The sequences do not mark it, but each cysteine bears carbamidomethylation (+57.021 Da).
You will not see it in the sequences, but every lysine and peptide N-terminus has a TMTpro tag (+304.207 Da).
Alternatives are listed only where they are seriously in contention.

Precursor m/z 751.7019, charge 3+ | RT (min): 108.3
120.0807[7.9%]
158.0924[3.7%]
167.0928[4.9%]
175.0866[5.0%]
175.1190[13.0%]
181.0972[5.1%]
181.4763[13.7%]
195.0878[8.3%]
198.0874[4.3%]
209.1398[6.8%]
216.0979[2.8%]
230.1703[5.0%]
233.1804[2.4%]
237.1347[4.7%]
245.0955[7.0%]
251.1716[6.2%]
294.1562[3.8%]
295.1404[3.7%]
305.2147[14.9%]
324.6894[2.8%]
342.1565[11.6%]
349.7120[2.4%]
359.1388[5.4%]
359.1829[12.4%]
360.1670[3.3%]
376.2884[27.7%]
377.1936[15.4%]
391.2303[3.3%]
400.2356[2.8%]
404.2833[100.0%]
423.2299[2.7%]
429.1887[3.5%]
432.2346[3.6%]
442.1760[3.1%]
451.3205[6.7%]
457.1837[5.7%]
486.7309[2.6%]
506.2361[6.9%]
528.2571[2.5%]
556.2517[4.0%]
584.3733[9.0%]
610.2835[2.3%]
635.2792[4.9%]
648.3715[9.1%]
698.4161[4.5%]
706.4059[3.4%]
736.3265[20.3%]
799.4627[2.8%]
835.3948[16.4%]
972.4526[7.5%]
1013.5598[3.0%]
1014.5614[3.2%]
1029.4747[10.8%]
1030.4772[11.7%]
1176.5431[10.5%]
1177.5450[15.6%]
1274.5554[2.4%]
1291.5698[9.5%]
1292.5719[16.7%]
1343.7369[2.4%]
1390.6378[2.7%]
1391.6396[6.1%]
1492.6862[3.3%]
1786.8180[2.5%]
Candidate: VPM(ox)NTVDFGHVTEEW(ox)R (85%) / other (15%)
Modified residues: oxidation on M3 and oxidation on W15 | Calculated mass: 2252.0857 Da | Precursor error: -0.8 ppm | Matched intensity: 75% | Cleavages seen: 13 of 15 | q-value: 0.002
Peaks accounted for: Imm-F 120.08; y1-NH3 158.09; int GH-CO 167.09; y1 175.12; int GH 195.09; int NT-H2O 198.09; int HV-CO 209.14; int NT 216.10; int HV 237.13; int PM(ox) 245.10; int GHV 294.16; intact tag 305.21; int FGH 342.16; int PM(ox)N 359.14; y2-H2O 359.18; y2-NH3 360.17; a1 376.29; y2 377.19; b1 404.28; int DFGH 457.18; y7²⁺ 486.73; y3 506.24; b3-CH4SO 584.37; y4 635.28; b3 648.37; b4-CH4SO 698.42; y5 736.33; b5-CH4SO 799.46; y6 835.39; y7 972.45; b7-CH4SO 1013.56; b7-CH4SO+i 1014.56; y8 1029.47; y8+i 1030.48; y9 1176.54; y10-NH3 1274.56; y10 1291.57; y11 1390.64

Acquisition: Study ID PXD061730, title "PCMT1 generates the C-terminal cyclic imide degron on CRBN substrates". Species in the dataset: Homo sapiens and Mus musculus. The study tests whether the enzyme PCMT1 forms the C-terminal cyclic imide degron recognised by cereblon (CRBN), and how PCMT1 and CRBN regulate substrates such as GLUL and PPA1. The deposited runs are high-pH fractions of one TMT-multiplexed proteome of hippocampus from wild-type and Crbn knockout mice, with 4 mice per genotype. The enzyme used for digestion was trypsin. MS2 spectra: HCD, acquired on Orbitrap Eclipse.